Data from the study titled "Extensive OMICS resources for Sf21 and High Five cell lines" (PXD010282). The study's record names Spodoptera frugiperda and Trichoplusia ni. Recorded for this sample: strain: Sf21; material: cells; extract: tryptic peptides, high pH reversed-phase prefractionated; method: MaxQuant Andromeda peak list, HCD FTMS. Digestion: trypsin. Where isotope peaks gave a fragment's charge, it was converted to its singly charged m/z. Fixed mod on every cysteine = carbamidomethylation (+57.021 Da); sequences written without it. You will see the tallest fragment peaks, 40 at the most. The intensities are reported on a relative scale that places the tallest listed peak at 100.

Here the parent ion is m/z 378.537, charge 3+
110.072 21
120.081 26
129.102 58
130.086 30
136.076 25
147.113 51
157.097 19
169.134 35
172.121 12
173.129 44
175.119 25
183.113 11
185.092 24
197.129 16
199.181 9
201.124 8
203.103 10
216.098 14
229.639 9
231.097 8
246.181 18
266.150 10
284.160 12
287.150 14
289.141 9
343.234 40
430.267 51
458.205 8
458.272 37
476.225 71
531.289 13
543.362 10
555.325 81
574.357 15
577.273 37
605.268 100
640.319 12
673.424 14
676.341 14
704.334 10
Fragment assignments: 147.113 -> y1 | 246.181 -> y2 | 343.234 -> y3 | 172.121 -> y3^2 | 430.267 -> y4 | 476.225 -> b4 | 605.268 -> b5 | 704.334 -> b6 | 129.102 -> y1-H2O | 130.086 -> y1-NH3 | 287.150 -> b2-NH3 | 577.273 -> a5 | 676.341 -> a6 | 157.097 -> SP-CO internal | 169.134 -> PV-CO internal | 185.092 -> SP internal | 197.129 -> PV internal | 266.150 -> VSP-H2O internal | 284.160 -> VSP internal | 120.081 -> imm. F
ID: FRGDEVSPVK [0.99]
Molecular formula: C50H80N14O16
Calculated monoisotopic mass: 1132.5877 Da
Intensity explained: 63%
Observed mass: 1132.589 Da
Residues whose order the peaks leave open: F1-D4